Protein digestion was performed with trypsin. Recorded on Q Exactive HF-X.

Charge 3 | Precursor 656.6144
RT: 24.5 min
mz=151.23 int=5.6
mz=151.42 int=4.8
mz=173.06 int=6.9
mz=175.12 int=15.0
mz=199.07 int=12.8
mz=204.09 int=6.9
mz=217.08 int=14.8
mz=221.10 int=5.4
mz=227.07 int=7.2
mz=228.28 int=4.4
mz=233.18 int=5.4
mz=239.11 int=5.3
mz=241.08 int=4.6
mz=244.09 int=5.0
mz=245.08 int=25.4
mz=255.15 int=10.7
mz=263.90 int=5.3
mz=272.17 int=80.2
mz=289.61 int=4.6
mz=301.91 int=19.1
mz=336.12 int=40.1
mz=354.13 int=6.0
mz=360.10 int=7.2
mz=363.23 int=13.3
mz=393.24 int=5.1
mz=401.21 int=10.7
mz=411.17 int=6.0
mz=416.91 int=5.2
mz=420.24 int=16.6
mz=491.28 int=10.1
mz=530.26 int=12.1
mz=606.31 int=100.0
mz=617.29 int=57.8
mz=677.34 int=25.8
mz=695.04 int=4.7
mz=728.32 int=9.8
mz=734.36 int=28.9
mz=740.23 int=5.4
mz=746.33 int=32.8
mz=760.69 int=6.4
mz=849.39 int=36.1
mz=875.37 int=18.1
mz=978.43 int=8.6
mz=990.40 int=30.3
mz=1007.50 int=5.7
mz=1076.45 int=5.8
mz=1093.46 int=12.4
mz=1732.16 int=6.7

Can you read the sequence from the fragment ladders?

The precursor at m/z 656.6144, charge 3+, has a neutral mass of 1966.821 Da.

Reading the y ions from the C-terminus, with water plus a proton (19.018) as the start:
y1 175.12: +156.10 = R
y2 272.17: +97.05 = P
y3 401.21: +129.04 = E
y4 530.26: +129.05 = E
y5 617.29: +87.03 = S
y6 746.33: +129.04 = E
y7 875.37: +129.04 = E
y8 990.40: +115.03 = D
What remains between the final y ion and the whole peptide (MH+)? 977.43 = a gap, left open

Series: b; read from: N-terminus; start: a proton (1.007):
b1 420.24: +419.23 = D with the terminal +304.21
b2 491.28: +71.04 = A
b3 606.31: +115.03 = D
b4 677.34: +71.03 = A
b5 734.36: +57.02 = G
b6 849.39: +115.03 = D
b7 978.43: +129.04 = E
b8 1093.46: +115.03 = D

The matched peptide reads [+304.2071]-DADAGDEDEESEEPR and has a calculated mass of 1966.820 Da.

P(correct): 99%
Peak annotations:
m/z 173.06: internal GD
m/z 175.12: y1
m/z 199.07: internal ES-H2O
m/z 217.08: internal ES
m/z 227.07: internal DE-H2O
m/z 244.09: internal DAG
m/z 245.08: internal DE
m/z 255.15: y2-NH3
m/z 272.17: y2
m/z 360.10: internal DED
m/z 401.21: y3
m/z 420.24: b1
m/z 491.28: b2
m/z 530.26: y4
m/z 606.31: b3
m/z 617.29: y5
m/z 677.34: b4
m/z 728.32: y6-H2O
m/z 734.36: b5
m/z 746.33: y6
m/z 849.39: b6
m/z 875.37: y7
m/z 978.43: b7
m/z 990.40: y8
m/z 1093.46: b8